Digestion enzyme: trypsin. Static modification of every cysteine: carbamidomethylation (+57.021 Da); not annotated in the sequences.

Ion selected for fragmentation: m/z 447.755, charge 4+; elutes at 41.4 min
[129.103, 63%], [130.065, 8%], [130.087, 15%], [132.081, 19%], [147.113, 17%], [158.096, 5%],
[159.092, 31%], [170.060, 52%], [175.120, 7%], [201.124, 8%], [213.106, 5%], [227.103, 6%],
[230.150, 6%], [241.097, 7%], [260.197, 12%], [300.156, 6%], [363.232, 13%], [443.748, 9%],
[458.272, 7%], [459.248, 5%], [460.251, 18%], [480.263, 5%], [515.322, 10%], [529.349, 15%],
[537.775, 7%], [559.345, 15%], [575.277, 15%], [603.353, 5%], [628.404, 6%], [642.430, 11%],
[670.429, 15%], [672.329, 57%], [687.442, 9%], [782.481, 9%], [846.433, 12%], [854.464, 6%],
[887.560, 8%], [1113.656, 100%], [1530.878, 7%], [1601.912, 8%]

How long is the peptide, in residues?
The peptide has 16 residues.

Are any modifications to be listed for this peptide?
None.

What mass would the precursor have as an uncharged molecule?
1786.991 Da, calculated as (m/z − 1.00728) × 4.

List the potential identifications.
WASTTKPESLKDAILK, 99%

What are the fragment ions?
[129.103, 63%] [y1-H2O], [130.065, 8%] [n/a], [130.087, 15%] [y1-NH3], [132.081, 19%] [n/a], [147.113, 17%] [y1], [158.096, 5%] [n/a],
[159.092, 31%] [W immonium], [170.060, 52%] [n/a], [175.120, 7%] [n/a], [201.124, 8%] [n/a], [213.106, 5%] [n/a], [227.103, 6%] [n/a],
[230.150, 6%] [n/a], [241.097, 7%] [n/a], [260.197, 12%] [y2], [300.156, 6%] [internal DAI], [363.232, 13%] [n/a], [443.748, 9%] [n/a],
[458.272, 7%] [n/a], [459.248, 5%] [n/a], [460.251, 18%] [n/a], [480.263, 5%] [n/a], [515.322, 10%] [n/a], [529.349, 15%] [n/a],
[537.775, 7%] [n/a], [559.345, 15%] [y5], [575.277, 15%] [n/a], [603.353, 5%] [n/a], [628.404, 6%] [n/a], [642.430, 11%] [n/a],
[670.429, 15%] [n/a], [672.329, 57%] [n/a], [687.442, 9%] [y6], [782.481, 9%] [n/a], [846.433, 12%] [n/a], [854.464, 6%] [n/a],
[887.560, 8%] [y8], [1113.656, 100%] [y10], [1530.878, 7%] [y14], [1601.912, 8%] [y15]
Apparently also in the isolation window: RLTSVLPDGLDR (3+, m/z 447.92): y1 175.12, b4 458.27, y4 460.25, y5 575.28, b6 670.43, y6 672.33